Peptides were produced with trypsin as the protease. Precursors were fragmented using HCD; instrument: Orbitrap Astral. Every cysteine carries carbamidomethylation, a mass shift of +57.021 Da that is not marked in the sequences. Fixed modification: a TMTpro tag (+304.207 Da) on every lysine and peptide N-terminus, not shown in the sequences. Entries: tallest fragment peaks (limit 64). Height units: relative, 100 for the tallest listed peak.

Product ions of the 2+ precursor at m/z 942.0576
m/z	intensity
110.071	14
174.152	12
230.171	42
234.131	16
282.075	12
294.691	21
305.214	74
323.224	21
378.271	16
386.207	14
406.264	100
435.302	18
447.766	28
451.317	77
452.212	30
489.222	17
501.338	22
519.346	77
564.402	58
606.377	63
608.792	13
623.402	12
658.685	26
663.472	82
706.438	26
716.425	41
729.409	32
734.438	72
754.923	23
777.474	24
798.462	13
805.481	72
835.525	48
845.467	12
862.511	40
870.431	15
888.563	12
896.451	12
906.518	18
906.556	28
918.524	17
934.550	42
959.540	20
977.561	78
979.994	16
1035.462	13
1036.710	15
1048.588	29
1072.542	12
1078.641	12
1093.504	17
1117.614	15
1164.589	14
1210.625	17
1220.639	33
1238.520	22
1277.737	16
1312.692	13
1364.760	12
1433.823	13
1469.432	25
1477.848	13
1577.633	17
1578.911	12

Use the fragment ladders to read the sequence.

The precursor, m/z 942.0576 with charge state 2+, has neutral mass 1882.101 Da.

For the y series, read from the C-terminus and start from water plus a proton (19.018):
y1 451.317: +432.299 = K(+304.21)
y2 564.402: +113.085 = L/I
y3 663.472: +99.070 = V
y5 835.525: +172.053 = possibly D + G (order not shown)
y6 906.556: +71.031 = A
y8 1078.641: +172.085 = possibly A + T (order not shown)
y10 1277.737: +199.096 = possibly A + Q (order not shown)
y11 1364.760: +87.023 = S
y12 1477.848: +113.088 = L/I
MH+ minus the last y ion: 405.26 = T with the terminal +304.21

b series, N-terminal end first, starting from the mass of a proton (1.007):
b1 406.264: +405.257 = T with the terminal +304.21
b2 519.346: +113.082 = L/I
b3 606.377: +87.031 = S
b4 734.438: +128.061 = Q
b5 805.481: +71.043 = A
b6 906.518: +101.037 = T
b7 977.561: +71.043 = A
b8 1048.588: +71.027 = A
b10 1220.639: +172.051 = possibly D + G (order not shown)
Spacing between the final b ion and MH+ minus water: 644.46 = an unread stretch

These singly charged ions give only part of the sequence: TLSQATAA(172.051 Da)VLK. Any L could be I.

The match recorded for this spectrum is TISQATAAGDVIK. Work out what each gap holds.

GD accounts for the 172.051 gap (calc. 172.048).
Its calculated mass is 1882.102 Da, and the precursor gives 1882.101.

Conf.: 0.99
Peak labels: y1+ at 451.317, y2+ at 564.402, y3+ at 663.472, y5+ at 835.525, y6+ at 906.556, y8+ at 1078.641, y10+ at 1277.737, y11+ at 1364.760, y12+ at 1477.848, b1+ at 406.264, b2+ at 519.346, b3+ at 606.377, b4+ at 734.438, b5+ at 805.481, b6+ at 906.518, b7+ at 977.561, b8+ at 1048.588, b10+ at 1220.639, b2-H2O+ at 501.338, b4-H2O+ at 716.425, b7-H2O+ at 959.540, a1+ at 378.271, a4+ at 706.438, a5+ at 777.474, tag ion at 305.214